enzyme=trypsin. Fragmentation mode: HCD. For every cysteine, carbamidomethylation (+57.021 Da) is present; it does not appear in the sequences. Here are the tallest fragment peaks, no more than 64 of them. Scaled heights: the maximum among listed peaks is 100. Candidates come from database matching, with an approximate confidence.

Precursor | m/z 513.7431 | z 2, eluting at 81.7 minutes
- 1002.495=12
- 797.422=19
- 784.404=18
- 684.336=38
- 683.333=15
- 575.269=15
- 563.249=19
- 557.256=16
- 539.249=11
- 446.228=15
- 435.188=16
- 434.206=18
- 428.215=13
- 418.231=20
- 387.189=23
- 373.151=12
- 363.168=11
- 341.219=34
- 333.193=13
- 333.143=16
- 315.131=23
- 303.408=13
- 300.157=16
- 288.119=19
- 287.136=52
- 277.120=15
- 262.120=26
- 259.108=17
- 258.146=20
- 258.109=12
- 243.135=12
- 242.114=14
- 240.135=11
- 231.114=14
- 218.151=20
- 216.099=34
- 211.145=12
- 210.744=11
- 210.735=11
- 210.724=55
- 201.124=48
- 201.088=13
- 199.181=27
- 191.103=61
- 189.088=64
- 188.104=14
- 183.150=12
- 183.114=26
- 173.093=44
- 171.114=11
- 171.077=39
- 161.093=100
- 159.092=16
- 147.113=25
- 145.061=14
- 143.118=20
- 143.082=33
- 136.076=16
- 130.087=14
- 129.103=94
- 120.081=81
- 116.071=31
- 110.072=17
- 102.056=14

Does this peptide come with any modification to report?
No modification to report.

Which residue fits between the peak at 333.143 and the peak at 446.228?
That is a gap of 113.085, so it matches leucine or isoleucine (L/I) (residue mass 113.084).

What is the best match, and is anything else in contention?
TSSGIEFNTA
Match probability: 99%
Also possible: n/a

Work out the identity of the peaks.
E immonium at 102.056 | F immonium at 120.081 | a2 at 161.093 | b2-H2O at 171.077 | y2-H2O at 173.093 | b2 at 189.088 | y2 at 191.103 | int SGI-H2O at 240.135 | b3-H2O at 258.109 | int SGI at 258.146 | y3-H2O at 287.136 | y3-NH3 at 288.119 | int GIE at 300.157 | b4-H2O at 315.131 | b4 at 333.143 | int FNT at 363.168 | int SGIE at 387.189 | a5 at 418.231 | b5-H2O at 428.215 | y4-H2O at 434.206 | y4-NH3 at 435.188 | b5 at 446.228 | b6-H2O at 557.256 | y5-H2O at 563.249 | b6 at 575.269

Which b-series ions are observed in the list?
b2, b4, b5 and b6.